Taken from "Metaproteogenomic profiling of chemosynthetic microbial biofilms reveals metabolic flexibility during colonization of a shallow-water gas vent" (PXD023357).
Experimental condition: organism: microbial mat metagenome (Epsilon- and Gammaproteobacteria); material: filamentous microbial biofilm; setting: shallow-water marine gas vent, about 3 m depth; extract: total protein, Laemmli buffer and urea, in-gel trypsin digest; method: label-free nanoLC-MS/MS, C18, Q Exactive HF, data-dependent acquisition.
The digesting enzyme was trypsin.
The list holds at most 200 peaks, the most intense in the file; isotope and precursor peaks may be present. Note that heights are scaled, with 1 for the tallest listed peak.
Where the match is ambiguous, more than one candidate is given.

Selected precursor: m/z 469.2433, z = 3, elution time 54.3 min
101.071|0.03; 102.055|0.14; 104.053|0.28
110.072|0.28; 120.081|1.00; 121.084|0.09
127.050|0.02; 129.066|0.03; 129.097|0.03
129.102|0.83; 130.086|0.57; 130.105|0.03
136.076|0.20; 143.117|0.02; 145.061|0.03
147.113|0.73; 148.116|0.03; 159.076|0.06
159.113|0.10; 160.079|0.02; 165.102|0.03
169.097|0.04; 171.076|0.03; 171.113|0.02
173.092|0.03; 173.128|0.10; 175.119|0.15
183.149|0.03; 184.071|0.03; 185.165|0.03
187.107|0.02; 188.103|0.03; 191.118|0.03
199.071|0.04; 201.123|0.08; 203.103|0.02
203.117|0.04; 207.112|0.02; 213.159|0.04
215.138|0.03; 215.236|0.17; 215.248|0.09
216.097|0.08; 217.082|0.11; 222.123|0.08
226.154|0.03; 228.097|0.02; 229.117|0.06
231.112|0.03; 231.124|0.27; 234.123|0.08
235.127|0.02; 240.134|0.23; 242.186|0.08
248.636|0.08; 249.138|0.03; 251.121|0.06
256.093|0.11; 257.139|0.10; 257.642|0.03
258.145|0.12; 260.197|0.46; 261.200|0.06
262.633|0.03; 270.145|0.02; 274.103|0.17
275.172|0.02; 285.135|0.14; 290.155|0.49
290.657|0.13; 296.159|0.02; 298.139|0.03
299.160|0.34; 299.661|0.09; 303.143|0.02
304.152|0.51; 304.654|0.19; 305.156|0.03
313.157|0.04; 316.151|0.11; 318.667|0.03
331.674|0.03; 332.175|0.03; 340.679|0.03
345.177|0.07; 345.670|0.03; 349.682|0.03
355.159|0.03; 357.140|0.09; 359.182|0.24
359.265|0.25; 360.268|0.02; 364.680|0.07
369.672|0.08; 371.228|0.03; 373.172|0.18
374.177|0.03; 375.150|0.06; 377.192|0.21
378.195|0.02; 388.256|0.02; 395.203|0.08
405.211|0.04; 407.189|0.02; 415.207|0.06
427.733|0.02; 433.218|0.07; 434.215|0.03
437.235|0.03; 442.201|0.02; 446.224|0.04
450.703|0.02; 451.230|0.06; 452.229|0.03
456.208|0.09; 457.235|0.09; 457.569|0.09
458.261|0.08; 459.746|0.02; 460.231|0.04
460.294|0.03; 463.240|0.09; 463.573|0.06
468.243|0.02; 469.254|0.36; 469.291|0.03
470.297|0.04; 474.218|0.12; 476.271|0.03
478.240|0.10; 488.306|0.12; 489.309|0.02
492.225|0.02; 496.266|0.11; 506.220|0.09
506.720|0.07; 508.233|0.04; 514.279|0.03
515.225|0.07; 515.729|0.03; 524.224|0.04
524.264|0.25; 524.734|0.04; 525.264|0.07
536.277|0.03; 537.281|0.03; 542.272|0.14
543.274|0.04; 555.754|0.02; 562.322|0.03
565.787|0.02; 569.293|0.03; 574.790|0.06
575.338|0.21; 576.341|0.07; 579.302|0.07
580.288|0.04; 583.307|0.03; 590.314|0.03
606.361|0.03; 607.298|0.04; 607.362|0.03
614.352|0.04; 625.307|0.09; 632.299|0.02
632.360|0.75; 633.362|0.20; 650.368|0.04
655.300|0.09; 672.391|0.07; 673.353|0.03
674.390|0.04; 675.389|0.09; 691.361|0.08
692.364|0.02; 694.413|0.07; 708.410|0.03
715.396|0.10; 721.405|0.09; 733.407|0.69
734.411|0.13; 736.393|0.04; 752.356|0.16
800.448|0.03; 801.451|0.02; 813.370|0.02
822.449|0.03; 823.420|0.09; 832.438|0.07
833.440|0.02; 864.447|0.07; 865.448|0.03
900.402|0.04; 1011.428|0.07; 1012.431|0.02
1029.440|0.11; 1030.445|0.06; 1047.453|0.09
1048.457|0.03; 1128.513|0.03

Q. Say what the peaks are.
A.
| m/z | ion |
|---|---|
| 147.113 | y1+ |
| 260.197 | y2+ |
| 359.265 | y3+ |
| 488.306 | y4+ |
| 575.338 | y5+ |
| 632.360 | y6+ |
| 733.407 | y7+ |
| 864.447 | y8+ |
| 574.790 | y10++ |
| 258.145 | b2+ |
| 395.203 | b3+ |
| 542.272 | b4+ |
| 1047.453 | b9+ |
| 129.102 | y1-H2O+ |
| 130.086 | y1-NH3+ |
| 242.186 | y2-H2O+ |
| 470.297 | y4-H2O+ |
| 614.352 | y6-H2O+ |
| 715.396 | y7-H2O+ |
| 565.787 | y10-H2O++ |
| 240.134 | b2-H2O+ |
| 377.192 | b3-H2O+ |
| 524.264 | b4-H2O+ |
| 262.633 | b4-H2O++ |
| 655.300 | b5-H2O+ |
| 813.370 | b7-H2O+ |
| 407.189 | b7-H2O++ |
| 900.402 | b8-H2O+ |
| 450.703 | b8-H2O++ |
| 1029.440 | b9-H2O+ |
| 515.225 | b9-H2O++ |
| 1128.513 | b10-H2O+ |
| 102.055 | a1+ |
| 514.279 | a4+ |
| 463.240 | parent-H2O+++ |
| 127.050 | int GS-H2O |
| 145.061 | int GS |
| 159.076 | int TG |
| 185.165 | int VL-CO |
| 199.071 | int SE-H2O |
| 201.123 | int EV-CO |
| 213.159 | int VL |
| 217.082 | int SE |
| 229.117 | int EV |
| 256.093 | int GSE-H2O |
| 257.139 | int HF-CO |
| 274.103 | int GSE |
| 285.135 | int HF |
| 298.139 | int SEV-H2O |
| 316.151 | int SEV |
| 373.172 | int GSEV |
| 375.150 | int TGSE |
| 104.053 | imm. M |
| 110.072 | imm. H |
| 120.081 | imm. F |
| 121.084 | imm. F M+1 |
| 130.105 | y1-H2O+ M+1 |
| 148.116 | y1+ M+1 |
| 261.200 | y2+ M+1 |
| 360.268 | y3+ M+1 |
| 374.177 | int GSEV M+1 |
| 378.195 | b3-H2O+ M+1 |
| 463.573 | parent-H2O+++ M+1 |
| 489.309 | y4+ M+1 |
| 515.729 | b9-H2O++ M+1 |
| 525.264 | b4-H2O+ M+1 |
| 543.274 | b4+ M+1 |
| 576.341 | y5+ M+1 |
| 633.362 | y6+ M+1 |
| 734.411 | y7+ M+1 |
| 865.448 | y8+ M+1 |
| 1030.445 | b9-H2O+ M+1 |
| 1048.457 | b9+ M+1 |

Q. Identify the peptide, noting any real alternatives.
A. EKHFMTGSEVLK
Assignment confidence: 99%